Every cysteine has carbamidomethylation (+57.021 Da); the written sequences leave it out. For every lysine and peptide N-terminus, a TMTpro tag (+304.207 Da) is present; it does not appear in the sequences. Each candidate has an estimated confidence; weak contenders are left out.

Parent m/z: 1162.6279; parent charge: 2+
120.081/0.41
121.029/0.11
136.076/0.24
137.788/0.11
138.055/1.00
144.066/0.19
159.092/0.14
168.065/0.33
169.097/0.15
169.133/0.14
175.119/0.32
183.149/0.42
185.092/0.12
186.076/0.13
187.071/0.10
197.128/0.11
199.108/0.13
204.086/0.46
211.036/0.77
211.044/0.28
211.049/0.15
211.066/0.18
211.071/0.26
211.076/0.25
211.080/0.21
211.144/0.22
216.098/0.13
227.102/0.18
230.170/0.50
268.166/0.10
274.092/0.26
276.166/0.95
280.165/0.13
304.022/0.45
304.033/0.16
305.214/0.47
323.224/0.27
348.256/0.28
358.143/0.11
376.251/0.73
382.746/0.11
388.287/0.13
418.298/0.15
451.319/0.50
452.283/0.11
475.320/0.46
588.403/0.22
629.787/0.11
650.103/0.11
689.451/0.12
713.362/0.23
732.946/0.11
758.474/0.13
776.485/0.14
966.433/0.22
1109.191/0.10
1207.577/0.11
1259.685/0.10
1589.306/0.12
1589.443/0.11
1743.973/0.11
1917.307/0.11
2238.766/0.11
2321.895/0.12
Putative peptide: AVITSLLDQIPEMFADTR - 99%
Calculated monoisotopic mass: 2323.2418 Da
Precursor error: -0.2 ppm
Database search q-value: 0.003
Source protein: SEC24 homolog C, COPII coat complex component (Sec24c, A0A0G2K626)
Position in protein: 620-637
Species: Rattus norvegicus
Measured neutral mass: 2323.241 Da
Assigned peaks:
imm. F: 120.081
y1: 175.119
y2: 276.166
intact tag: 305.214
a1: 348.256
internal-PEM: 358.143
b1: 376.251
b2: 475.320
b3: 588.403
b4: 689.451
b5-18: 758.474
b5: 776.485
y8: 966.433
y10: 1207.577

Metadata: The sample was sourced from Rattus norvegicus. Sample conditions: strain: Wistar (RjHan:WI), male; material: liver; fraction: 2. Peptides were produced with trypsin as the protease. Data were collected with HCD fragmentation on Q Exactive HF.